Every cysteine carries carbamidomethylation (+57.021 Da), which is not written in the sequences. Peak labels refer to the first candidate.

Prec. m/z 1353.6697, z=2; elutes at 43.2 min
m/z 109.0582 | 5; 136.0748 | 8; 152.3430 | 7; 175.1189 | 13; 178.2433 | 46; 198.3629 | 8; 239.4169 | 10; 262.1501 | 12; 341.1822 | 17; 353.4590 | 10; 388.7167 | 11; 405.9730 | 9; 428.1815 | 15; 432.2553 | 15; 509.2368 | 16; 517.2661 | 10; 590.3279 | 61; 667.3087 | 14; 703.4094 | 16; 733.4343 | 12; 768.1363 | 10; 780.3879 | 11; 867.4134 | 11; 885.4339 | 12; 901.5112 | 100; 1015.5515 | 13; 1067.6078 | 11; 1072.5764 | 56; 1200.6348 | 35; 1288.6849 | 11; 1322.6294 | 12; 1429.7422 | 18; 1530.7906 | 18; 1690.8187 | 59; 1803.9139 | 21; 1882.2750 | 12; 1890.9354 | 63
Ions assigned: y1 +R (175.1189), y2 +S (262.1501), y4 +GL (432.2553), y6 +GT (590.3279), y7 +L (703.4094), y9 +PT (901.5112), y10 +N (1015.5515), y11 +G (1072.5764), y12 +Q (1200.6348), y14 +TQ (1429.7422), y15 +T (1530.7906), y16 +C (1690.8187), y17 +I (1803.9139), y18 +S (1890.9354), b5-H2O (428.1815), b10-H2O (885.4339)
Top hit: ADGTTVGTLSICTTQQGNPTLGTGLSR, 99%
Error: -1.5 ppm; Order not shown by the fragments: A1-L9, T14-Q15, P19-T20, G22-T23, G24-L25

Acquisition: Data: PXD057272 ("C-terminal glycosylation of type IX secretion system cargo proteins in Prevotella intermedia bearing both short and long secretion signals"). This one is from Prevotella intermedia ATCC 25611 = DSM 20706. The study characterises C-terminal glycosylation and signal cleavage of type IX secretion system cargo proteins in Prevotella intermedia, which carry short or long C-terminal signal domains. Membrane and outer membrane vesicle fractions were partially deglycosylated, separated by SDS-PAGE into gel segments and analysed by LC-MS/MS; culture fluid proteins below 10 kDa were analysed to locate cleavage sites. Proteolysis was carried out with trypsin. Run on Orbitrap Fusion Lumos.